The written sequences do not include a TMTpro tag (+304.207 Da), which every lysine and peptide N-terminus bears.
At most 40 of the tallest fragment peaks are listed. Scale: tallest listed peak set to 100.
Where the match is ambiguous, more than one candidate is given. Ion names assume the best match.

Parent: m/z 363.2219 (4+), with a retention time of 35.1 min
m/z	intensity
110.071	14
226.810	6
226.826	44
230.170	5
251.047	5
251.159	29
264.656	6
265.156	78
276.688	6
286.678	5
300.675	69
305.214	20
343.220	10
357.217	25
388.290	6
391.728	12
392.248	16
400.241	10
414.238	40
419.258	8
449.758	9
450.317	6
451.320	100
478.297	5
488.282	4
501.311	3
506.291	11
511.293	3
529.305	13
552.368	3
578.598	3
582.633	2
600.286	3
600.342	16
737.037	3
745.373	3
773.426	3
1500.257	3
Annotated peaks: {"451.320": "y1", "552.368": "y2", "276.688": "y2^2", "392.248": "b1", "529.305": "b2", "265.156": "b2^2", "600.342": "b3", "300.675": "b3^2", "357.217": "b4^2", "414.238": "b5^2", "449.758": "b6^2", "511.293": "b2-H2O", "501.311": "a2", "110.071": "H immonium", "305.214": "tag ion"}
Peptide candidates:
1) SHALNATK [0.99]
Molecular formula: C51[13C]14H110N14[15N]4O18; Monoisotopic mass: 1448.8597 Da; Mass error: -0.8 ppm; Intensity explained: 68%; Bonds covered: 7 of 7; Residues the ladder does not order: none

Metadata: Proteins were proteolysed with trypsin. Acquisition instrument: Orbitrap Fusion Lumos.